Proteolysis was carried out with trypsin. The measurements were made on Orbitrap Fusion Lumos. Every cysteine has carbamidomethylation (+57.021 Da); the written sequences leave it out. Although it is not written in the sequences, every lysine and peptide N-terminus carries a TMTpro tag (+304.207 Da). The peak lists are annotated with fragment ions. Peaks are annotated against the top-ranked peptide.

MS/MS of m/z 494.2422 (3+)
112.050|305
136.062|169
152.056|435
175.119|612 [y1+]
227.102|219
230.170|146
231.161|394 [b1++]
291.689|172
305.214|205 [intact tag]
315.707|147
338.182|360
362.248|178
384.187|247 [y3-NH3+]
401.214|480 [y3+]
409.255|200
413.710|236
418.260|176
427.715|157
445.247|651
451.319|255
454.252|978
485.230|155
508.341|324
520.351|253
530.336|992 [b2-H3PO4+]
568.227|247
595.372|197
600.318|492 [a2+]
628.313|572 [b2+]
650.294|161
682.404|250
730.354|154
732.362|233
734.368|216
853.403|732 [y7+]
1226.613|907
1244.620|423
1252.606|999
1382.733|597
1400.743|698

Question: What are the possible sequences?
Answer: RS[+79.9663]PEPEPER
How sure: confident

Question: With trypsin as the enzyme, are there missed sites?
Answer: The sequence shows 1: after R1.